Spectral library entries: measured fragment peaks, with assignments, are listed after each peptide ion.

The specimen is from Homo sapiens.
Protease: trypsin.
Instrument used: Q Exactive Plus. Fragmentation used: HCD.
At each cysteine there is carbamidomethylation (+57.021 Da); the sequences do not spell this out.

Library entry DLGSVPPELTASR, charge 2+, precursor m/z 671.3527
110.072 ... 55
120.081 ... 93
129.102 ... 132
130.087 ... 33
131.119 ... 97
133.043 ... 81
136.076 ... 97
147.113 ... 52
157.098 ... 42
157.133 ... 38
165.015 ... 105
169.133 ... 39
175.119 ... 138 (y1)
183.149 ... 64
199.180 ... 884
201.123 ... 216 (a2)
226.119 ... 54
227.175 ... 616
227.202 ... 58
229.119 ... 142 (b2)
246.126 ... 46
257.096 ... 38
258.954 ... 30
262.150 ... 326 (y2)
266.063 ... 82
274.122 ... 95
276.048 ... 77
286.140 ... 99 (b3)
294.058 ... 128
322.188 ... 114
327.165 ... 54
355.162 ... 262 (b4-H2O)
373.175 ... 72 (b4)
387.212 ... 71 (y7(2+))
389.141 ... 45
426.235 ... 40
427.220 ... 43 (y8-NH3(2+))
434.202 ... 50
435.738 ... 315 (y8(2+))
451.229 ... 63
454.228 ... 92 (b5-H2O)
464.166 ... 82
501.177 ... 113
547.312 ... 37 (y5)
552.276 ... 36
552.760 ... 55
557.723 ... 97
566.266 ... 43
604.320 ... 45
626.311 ... 39
645.545 ... 37
650.275 ... 130
653.260 ... 42
662.323 ... 49
716.858 ... 48
726.291 ... 203
757.857 ... 49
763.358 ... 212
773.413 ... 100 (y7)
806.898 ... 44
841.312 ... 381
855.427 ... 53
870.470 ... 999 (y8)
876.441 ... 56
877.444 ... 67
890.927 ... 42
891.446 ... 43
901.454 ... 46
933.469 ... 131
934.459 ... 177
948.949 ... 47
952.405 ... 46
969.549 ... 42 (y9)
984.335 ... 59
1001.344 ... 665
1001.590 ... 60
1046.548 ... 96
1047.554 ... 114
1104.518 ... 62
1113.601 ... 113 (y11)
1114.421 ... 743
Probability: 99%

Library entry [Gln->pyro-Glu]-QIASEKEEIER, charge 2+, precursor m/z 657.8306
110.071 ... 152
120.081 ... 51
129.102 ... 677
131.081 ... 187 (AS-CO internal)
136.075 ... 96
141.066 ... 57 (AS-H2O internal)
146.956 ... 41
147.112 ... 59
158.091 ... 45 (y1-NH3)
159.077 ... 66 (AS internal)
170.092 ... 244
175.119 ... 692 (y1)
197.129 ... 225 (a2)
199.070 ... 176 (SE-H2O internal)
217.081 ... 92 (SE internal)
218.096 ... 217
225.124 ... 102 (b2)
229.117 ... 74
240.134 ... 118 (EK-H2O internal)
241.285 ... 38
246.091 ... 117
258.145 ... 52 (EK internal)
268.166 ... 86 (a3)
269.125 ... 43
270.109 ... 64
287.135 ... 73 (y2-NH3)
296.161 ... 353 (b3)
300.155 ... 100
304.162 ... 152 (y2)
338.182 ... 387
355.198 ... 88 (a4)
365.181 ... 256 (b4-H2O)
374.152 ... 59
383.192 ... 182 (b4)
402.217 ... 273 (y6(2+))
416.172 ... 71
417.246 ... 240 (y3)
432.171 ... 53
443.200 ... 51
451.772 ... 45
453.210 ... 82
457.732 ... 77 (y7-H2O(2+))
466.737 ... 96 (y7(2+))
492.245 ... 52
494.222 ... 101 (b5-H2O)
501.250 ... 141 (y8-H2O(2+))
510.253 ... 489 (y8(2+))
529.263 ... 57 (y4-NH3)
536.767 ... 57 (y9-H2O(2+))
537.274 ... 66 (y9-H2O(2+) isotope)
544.248 ... 44
545.774 ... 534 (y9(2+))
546.282 ... 749 (y4)
547.295 ... 102
571.280 ... 58
582.249 ... 204
584.226 ... 45
614.612 ... 56
623.553 ... 42
629.325 ... 57
638.595 ... 52
639.315 ... 167
642.347 ... 53
642.826 ... 78
648.825 ... 681 (p-H2O(2+))
649.820 ... 61
675.331 ... 999 (y5)
681.320 ... 147
691.290 ... 56
751.358 ... 63 (b7-H2O)
764.351 ... 67
769.371 ... 187 (b7)
770.392 ... 48
774.353 ... 236
803.426 ... 932 (y6)
828.349 ... 131
879.381 ... 219
898.420 ... 214 (b8)
903.388 ... 63
932.469 ... 490 (y7)
943.383 ... 397
990.398 ... 60
1007.441 ... 236
1011.498 ... 71 (b9)
1019.500 ... 452 (y8)
1054.417 ... 68
1071.447 ... 290
1090.526 ... 149
1091.514 ... 60
1212.486 ... 88
Probability: 99%

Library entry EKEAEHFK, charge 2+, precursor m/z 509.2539
110.071 ... 75 (immonium H)
120.081 ... 97 (immonium F)
127.086 ... 10
129.102 ... 931 (y1-H2O)
130.086 ... 83 (y1-NH3)
139.087 ... 13
141.066 ... 54
143.118 ... 21
147.113 ... 175 (y1)
156.077 ... 13
159.077 ... 84
171.113 ... 15
175.119 ... 59
187.071 ... 201
195.112 ... 38
222.123 ... 91
223.106 ... 20
240.103 ... 19
240.134 ... 372 (b2-H2O)
258.145 ... 40 (b2)
267.108 ... 14 (EH internal)
276.170 ... 22 (y2-H2O)
285.137 ... 45 (HF internal)
286.140 ... 126
294.182 ... 150 (y2)
303.214 ... 144
331.221 ... 11
331.660 ... 24
333.156 ... 11
338.145 ... 31 (AEH internal)
339.663 ... 19
341.182 ... 10
351.168 ... 62
353.660 ... 27 (b6-H2O(2+))
357.176 ... 17
362.664 ... 11 (b6(2+))
367.178 ... 94
369.177 ... 81 (b3-H2O)
371.679 ... 21 (y6-H2O(2+))
387.189 ... 48 (b3)
409.498 ... 10
413.213 ... 16
413.691 ... 11
416.712 ... 127
431.240 ... 132 (y3)
435.723 ... 13 (y7-H2O(2+))
436.216 ... 49 (y7-NH3(2+))
436.706 ... 19
439.194 ... 17
440.210 ... 27 (b4-H2O)
444.733 ... 156 (y7(2+))
449.177 ... 38
449.728 ... 19
460.237 ... 11
467.185 ... 49 (EAEH internal)
472.219 ... 15
475.521 ... 16
480.211 ... 12
485.212 ... 37 (AEHF internal)
491.242 ... 118
492.232 ... 24
499.767 ... 13
500.248 ... 999 (p-H2O(2+))
504.114 ... 10
542.273 ... 27 (y4-H2O)
547.284 ... 61
560.283 ... 108 (y4)
569.255 ... 27 (b5-H2O)
586.263 ... 35
595.283 ... 15
596.255 ... 15
613.304 ... 15 (y5-H2O)
614.257 ... 81
631.318 ... 301 (y5)
662.309 ... 164
678.322 ... 41
688.307 ... 28
696.326 ... 14
706.315 ... 142 (b6-H2O)
716.293 ... 17
724.329 ... 63 (b6)
733.347 ... 357
742.353 ... 143 (y6-H2O)
760.362 ... 633 (y6)
770.345 ... 16
825.389 ... 32
832.417 ... 152
853.387 ... 77 (b7-H2O)
871.393 ... 61 (b7)
888.465 ... 17 (y7)
889.409 ... 18
Probability: 99%

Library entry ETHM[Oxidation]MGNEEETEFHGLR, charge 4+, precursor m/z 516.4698
110.072 ... 400 (immonium H)
120.081 ... 99 (immonium F)
129.102 ... 258
133.043 ... 128
145.097 ... 357
147.113 ... 139
171.113 ... 206
173.092 ... 599
173.128 ... 450
175.119 ... 382 (y1)
197.128 ... 83
199.107 ... 144
201.124 ... 128
203.101 ... 102 (a2)
213.086 ... 158 (b2-H2O)
215.115 ... 74
215.139 ... 149
215.164 ... 65
217.681 ... 70
218.150 ... 84
227.139 ... 96
228.133 ... 80
231.097 ... 206 (b2)
241.081 ... 102
241.644 ... 117 (y4(2+))
249.094 ... 182 (b4-H2O(2+))
260.104 ... 71
272.166 ... 177
276.614 ... 388
288.202 ... 141 (y2)
314.134 ... 75
315.179 ... 236 (y5(2+))
329.156 ... 210
344.729 ... 67
345.226 ... 466 (y3)
350.146 ... 100 (b3-H2O)
369.224 ... 726
377.637 ... 77
379.694 ... 105 (y6(2+))
380.188 ... 203
420.224 ... 77
429.222 ... 84
429.722 ... 251
430.224 ... 450 (y7(2+))
442.166 ... 67
466.231 ... 999
476.739 ... 88
481.252 ... 124
482.287 ... 472 (y4)
483.306 ... 193
485.740 ... 578 (y8-H2O(2+))
494.743 ... 406 (y8(2+))
497.181 ... 295 (b4-H2O)
498.276 ... 125
499.259 ... 341
500.269 ... 101
506.782 ... 272
509.932 ... 129
510.267 ... 135
525.321 ... 69
549.271 ... 117
550.265 ... 243 (y9-H2O(2+))
559.266 ... 116 (y9(2+))
582.214 ... 189
597.336 ... 286
598.337 ... 324
599.452 ... 90
605.780 ... 100
614.777 ... 114 (y10-H2O(2+))
615.391 ... 112
624.340 ... 87
628.220 ... 209 (b5-H2O)
629.350 ... 355 (y5)
640.339 ... 140
645.310 ... 92
648.339 ... 144
654.289 ... 80
662.338 ... 78
673.884 ... 138
685.240 ... 149 (b6-H2O)
703.251 ... 97 (b6)
719.375 ... 146
758.378 ... 527
759.367 ... 789
761.395 ... 84
799.293 ... 103 (b7-H2O)
834.400 ... 352
857.432 ... 187
858.436 ... 478
859.428 ... 343
860.462 ... 110
931.439 ... 87
1218.856 ... 73
Probability: 85%
Other possibilities: ETHMM[Oxidation]GNEEETEFHGLR (15%)